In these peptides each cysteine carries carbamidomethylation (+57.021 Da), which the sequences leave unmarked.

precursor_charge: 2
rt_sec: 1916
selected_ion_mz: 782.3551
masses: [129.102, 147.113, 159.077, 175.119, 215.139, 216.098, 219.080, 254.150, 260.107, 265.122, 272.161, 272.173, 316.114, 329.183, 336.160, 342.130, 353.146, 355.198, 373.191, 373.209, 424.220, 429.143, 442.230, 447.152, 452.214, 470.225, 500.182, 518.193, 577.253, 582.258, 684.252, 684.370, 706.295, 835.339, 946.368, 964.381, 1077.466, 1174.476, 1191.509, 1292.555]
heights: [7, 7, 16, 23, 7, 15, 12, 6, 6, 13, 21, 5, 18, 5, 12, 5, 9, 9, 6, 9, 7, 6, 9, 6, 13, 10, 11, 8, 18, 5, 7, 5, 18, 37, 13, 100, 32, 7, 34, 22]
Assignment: TGLTNIEEENCQR
How sure: confident, 99%
Next best: n/a
PTMs: only the fixed ones | Elemental formula: C61H102N20O26S | Theoretical neutral mass: 1562.6995 Da | Precursor mass error: -2.5 ppm | Explained intensity: 69% | Backbone bonds with an ion: 9 of 12 | Organism: Homo sapiens
Fragment annotation: b2 159.077 | y1 175.119 | int LT 215.139 | int TN 216.098 | b3-H2O 254.150 | b3 272.161 | int LTN 329.183 | b4-H2O 355.198 | b4 373.209 | b5-NH3 470.225 | y4 577.253 | y5 706.295 | y6 835.339 | y7-H2O 946.368 | y7 964.381 | y8 1077.466 | y9-NH3 1174.476 | y9 1191.509 | y10 1292.555

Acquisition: Organism of origin: Homo sapiens. Experimental condition: clinical group: histologically normal; time: adult; material: CD4+ T cells; extract: basic reversed-phase peptide fractionation; method: basic reversed-phase fractionation, LTQ Orbitrap Elite; fraction: 08. Peptides were fragmented with HCD.